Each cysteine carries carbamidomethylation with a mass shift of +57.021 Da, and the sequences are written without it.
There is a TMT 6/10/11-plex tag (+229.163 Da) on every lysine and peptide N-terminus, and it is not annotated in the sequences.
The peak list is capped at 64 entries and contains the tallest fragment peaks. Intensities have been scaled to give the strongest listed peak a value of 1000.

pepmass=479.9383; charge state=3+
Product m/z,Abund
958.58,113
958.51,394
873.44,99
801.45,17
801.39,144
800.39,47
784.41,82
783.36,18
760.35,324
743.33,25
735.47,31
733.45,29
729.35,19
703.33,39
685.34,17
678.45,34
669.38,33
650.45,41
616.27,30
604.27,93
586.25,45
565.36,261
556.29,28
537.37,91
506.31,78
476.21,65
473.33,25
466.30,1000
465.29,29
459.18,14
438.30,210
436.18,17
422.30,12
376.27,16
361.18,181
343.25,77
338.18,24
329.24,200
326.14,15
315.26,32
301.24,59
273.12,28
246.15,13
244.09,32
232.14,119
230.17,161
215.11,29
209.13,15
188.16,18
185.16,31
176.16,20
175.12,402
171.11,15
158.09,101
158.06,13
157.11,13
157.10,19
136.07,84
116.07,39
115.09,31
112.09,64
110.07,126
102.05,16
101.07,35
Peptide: VHVIGVQDEGR [0.99]
Modifications: only the fixed ones; Molecular formula: C59[13C]4H105N18[15N]O19; Theoretical neutral mass: 1436.7939 Da; Error: -0.6 ppm; Cleavages seen: 10 of 10; From protein: ER membrane protein complex subunit 1 (NEMVEDRAFT_v1g234273, A7RNR6); Taxon: Nematostella vectensis
Fragment annotation:
101.07	imm. Q
102.05	imm. E
110.07	imm. H
112.09	imm. R-NH3
157.10	int GV
157.11	y1-H2O
158.09	y1-NH3
171.11	int IG
175.12	y1
215.11	y2-NH3
230.17	intact tag
232.14	y2
244.09	int QD
301.24	a1
329.24	b1
361.18	y3
438.30	a2
459.18	y4-NH3
466.30	b2
476.21	y4
537.37	a3
565.36	b3
586.25	y5-H2O
604.27	y5
650.45	a4
678.45	b4
703.33	y6
735.47	b5
743.33	y7-NH3
760.35	y7
873.44	y8

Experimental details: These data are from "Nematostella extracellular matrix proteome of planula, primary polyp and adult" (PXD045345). The sample analysed here came from Nematostella vectensis. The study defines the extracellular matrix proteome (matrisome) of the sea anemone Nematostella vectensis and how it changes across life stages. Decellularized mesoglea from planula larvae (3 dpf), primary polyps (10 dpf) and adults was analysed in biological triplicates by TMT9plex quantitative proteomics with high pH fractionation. Sample conditions: material: decellularized mesoglea (extracellular matrix). The protease used was trypsin. Spectrometer: Q Exactive.